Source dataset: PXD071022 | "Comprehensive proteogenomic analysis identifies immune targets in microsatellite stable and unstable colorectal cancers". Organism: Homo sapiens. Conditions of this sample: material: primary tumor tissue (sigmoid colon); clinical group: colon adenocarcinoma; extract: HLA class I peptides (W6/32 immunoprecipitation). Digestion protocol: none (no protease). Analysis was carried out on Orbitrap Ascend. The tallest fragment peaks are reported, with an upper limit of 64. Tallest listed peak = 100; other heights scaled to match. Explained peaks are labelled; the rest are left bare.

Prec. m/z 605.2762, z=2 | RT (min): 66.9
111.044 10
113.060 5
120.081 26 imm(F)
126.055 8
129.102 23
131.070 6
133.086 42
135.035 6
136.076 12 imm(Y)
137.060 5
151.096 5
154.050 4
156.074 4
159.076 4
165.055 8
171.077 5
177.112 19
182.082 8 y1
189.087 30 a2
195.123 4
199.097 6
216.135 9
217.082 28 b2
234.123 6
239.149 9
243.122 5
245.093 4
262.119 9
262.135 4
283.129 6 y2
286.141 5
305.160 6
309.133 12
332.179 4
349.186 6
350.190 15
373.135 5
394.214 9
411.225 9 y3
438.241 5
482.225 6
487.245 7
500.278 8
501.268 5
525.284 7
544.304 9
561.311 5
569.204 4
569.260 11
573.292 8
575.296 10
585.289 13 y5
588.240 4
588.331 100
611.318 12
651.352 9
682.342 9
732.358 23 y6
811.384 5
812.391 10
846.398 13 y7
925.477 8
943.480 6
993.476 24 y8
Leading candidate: SEFNFSSKTY (0.99)
PTMs: none
Molecular formula: C55H76N12O19
Monoisotopic mass: 1208.5350 Da
Explained intensity: 27%
Backbone bonds with an ion: 7 of 9
Protein match: Centromere protein I (CENPI, Q92674)
Position in protein: 628-637
Measured neutral mass: 1208.538 Da